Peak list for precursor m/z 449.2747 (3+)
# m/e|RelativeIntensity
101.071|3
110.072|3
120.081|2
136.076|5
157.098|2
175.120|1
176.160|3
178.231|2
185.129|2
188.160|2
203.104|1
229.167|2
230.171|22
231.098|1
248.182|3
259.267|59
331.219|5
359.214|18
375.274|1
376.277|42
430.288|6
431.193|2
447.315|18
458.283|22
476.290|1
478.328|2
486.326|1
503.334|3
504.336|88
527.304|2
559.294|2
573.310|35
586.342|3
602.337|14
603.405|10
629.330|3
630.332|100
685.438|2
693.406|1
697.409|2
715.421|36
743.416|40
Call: (tmt)-EVDGLVGAK(tmt) 99%
Mods: a TMT 6/10/11-plex tag on the N-terminus and a TMT 6/10/11-plex tag on K9; Elemental formula: C54[13C]8H106N12[15N]2O18; Error: +0.3 ppm; Explained intensity: 81%; Cleavages seen: 8 of 8; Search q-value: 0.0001; Protein: Spore cortex-lytic enzyme (sleB, P50739); Residues: 84-92; Organism: Bacillus subtilis
Peak assignments: b4 = 630.33, y3 = 504.34, y1 = 376.28, b5 = 743.42, a5 = 715.42, b3 = 573.31, b2 = 458.28, whole tag = 230.17, b1 = 359.21, y2 = 447.32, a4 = 602.34, y4 = 603.41, a2 = 430.29, a1 = 331.22, VG internal = 157.10, y3-H2O = 486.33

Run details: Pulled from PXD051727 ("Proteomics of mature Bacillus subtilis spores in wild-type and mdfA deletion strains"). The biological material was derived from Bacillus subtilis PY79. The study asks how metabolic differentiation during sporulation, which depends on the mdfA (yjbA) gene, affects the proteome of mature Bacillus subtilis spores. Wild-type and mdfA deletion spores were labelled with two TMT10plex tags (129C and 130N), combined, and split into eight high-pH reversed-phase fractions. Recorded for this sample: strain: PY79; material: mature spores; extract: high pH reversed-phase peptide fraction; fraction: 3. Peptides were produced with trypsin as the protease. Tandem mass spectra were obtained on Orbitrap Fusion.